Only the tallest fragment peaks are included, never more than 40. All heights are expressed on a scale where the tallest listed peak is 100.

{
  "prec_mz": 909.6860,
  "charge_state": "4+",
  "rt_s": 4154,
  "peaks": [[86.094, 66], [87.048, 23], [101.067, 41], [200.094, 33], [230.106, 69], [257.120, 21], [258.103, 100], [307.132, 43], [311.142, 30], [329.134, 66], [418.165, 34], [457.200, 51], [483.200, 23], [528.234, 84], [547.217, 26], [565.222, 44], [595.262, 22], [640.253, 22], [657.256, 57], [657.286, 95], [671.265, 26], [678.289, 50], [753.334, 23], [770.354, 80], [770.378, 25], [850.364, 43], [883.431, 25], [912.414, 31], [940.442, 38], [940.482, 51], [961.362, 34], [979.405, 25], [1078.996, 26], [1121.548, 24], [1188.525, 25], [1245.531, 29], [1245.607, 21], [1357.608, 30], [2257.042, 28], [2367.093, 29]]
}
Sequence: [Carbamidomethyl]-AEAQAEILGLAKQVANNFHSIQGPIQGDLEEC[Carbamidomethyl]K 40%; alternatively something unlisted 60%
Precursor neutral mass: 3634.715 Da
Fragment annotation:
immonium L/I	86.094
a1	101.067
a2	230.106
b2	258.103
y2	307.132
b3-H2O	311.142
b3	329.134
y3-H2O	418.165
b4	457.200
b5	528.234
y4-H2O	547.217
y4	565.222
b6-NH3	640.253
b6	657.286
y5	678.289
b7-NH3	753.334
b7	770.378
y7	850.364
b8	883.431
b9	940.482
y8-NH3	961.362
y19^2	1078.996
y10	1188.525
y11	1245.607
y21-NH3	2367.093

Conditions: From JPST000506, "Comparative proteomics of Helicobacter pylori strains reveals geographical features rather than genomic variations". Digestion enzyme: trypsin.